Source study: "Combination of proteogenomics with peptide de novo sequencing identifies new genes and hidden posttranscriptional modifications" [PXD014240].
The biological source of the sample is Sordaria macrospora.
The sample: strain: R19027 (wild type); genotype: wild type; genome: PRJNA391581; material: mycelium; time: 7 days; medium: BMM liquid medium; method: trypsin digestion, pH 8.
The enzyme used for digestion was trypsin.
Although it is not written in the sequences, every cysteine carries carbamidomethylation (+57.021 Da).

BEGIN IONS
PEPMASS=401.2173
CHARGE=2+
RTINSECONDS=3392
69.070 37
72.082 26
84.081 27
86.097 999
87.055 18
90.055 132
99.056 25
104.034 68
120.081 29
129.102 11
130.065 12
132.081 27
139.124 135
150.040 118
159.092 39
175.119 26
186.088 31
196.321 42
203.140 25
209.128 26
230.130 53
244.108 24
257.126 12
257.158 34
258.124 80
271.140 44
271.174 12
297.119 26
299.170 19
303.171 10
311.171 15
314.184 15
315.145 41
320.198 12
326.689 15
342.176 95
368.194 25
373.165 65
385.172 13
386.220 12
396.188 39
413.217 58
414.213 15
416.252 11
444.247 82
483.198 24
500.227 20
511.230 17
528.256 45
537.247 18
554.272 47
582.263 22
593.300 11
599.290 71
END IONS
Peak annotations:
y1 90.06
y2 203.14
b2 258.12
b3 315.15
b4 414.21
b5 528.26
b6 599.29
b5-NH3 511.23
b6-NH3 582.26
a2 230.13
a4 386.22
internal-NA 186.09
internal-WG 244.11
internal-GVN 271.14
internal-NAI 299.17
internal-GVNA 342.18
imm. V 72.08
imm. L/I 86.10
imm. N 87.06
imm. W 159.09
Rank 1: AWGVNAIA
Certainty: 99%
Modified residues: none; Elemental formula: C37H56N10O10; Precursor mass error: +2.4 ppm; Intensity explained: 61%; Bond coverage: 6 of 7; Protein: Amidase domain-containing protein (SMACR_07005, A0A8S8ZT19); Residues: 543-550; Order not fixed by the main ion series: A1-W2